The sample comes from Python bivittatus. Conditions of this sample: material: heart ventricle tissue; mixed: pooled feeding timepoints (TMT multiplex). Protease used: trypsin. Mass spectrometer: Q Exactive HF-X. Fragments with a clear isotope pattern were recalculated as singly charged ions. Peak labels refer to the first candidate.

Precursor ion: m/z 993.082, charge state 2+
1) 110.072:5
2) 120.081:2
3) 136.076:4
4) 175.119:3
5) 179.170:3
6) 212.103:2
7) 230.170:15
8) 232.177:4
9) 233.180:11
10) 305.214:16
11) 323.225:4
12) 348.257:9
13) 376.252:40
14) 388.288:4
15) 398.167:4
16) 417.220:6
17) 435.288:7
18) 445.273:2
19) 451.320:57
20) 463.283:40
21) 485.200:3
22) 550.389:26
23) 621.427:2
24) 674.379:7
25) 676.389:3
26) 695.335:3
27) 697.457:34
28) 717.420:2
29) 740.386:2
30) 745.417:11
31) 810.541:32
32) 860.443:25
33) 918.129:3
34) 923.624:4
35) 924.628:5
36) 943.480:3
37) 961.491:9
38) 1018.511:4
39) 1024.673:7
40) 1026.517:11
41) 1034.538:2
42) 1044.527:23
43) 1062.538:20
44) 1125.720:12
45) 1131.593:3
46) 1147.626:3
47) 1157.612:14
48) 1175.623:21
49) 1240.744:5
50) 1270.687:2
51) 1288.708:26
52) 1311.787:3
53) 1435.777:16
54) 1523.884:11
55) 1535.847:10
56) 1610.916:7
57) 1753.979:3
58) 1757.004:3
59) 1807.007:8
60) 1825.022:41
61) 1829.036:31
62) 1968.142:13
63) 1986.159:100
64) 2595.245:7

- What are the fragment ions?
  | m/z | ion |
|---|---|
| 451.320 | y1 +K[TMTpro] |
| 550.389 | y2 +V |
| 697.457 | y3 +F |
| 810.541 | y4 +L |
| 923.624 | y5 +I |
| 1024.673 | y6 +T |
| 1125.720 | y7 +T |
| 1240.744 | y8 +D |
| 1311.787 | y9 +A |
| 376.252 | b1 +[TMTpro]-A |
| 463.283 | b2 +S |
| 674.379 | b4 +PN |
| 745.417 | b5 +A |
| 860.443 | b6 +D |
| 961.491 | b7 +T |
| 1062.538 | b8 +T |
| 1175.623 | b9 +I |
| 1288.708 | b10 +L |
| 1435.777 | b11 +F |
| 445.273 | b2-H2O |
| 943.480 | b7-H2O |
| 1044.527 | b8-H2O |
| 1157.612 | b9-H2O |
| 1270.687 | b10-H2O |
| 348.257 | a1 |
| 435.288 | a2 |
| 717.420 | a5 |
| 1034.538 | a8 |
| 1147.626 | a9 |
| 212.103 | int(PN) |
| 398.167 | int(PNAD) |
| 120.081 | immonium F |
| 305.214 | intact tag |
| 924.628 | y5 M+1 |

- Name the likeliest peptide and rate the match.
  [TMTpro]-ASPNADTTILFVK[TMTpro]
Probability correct: 99%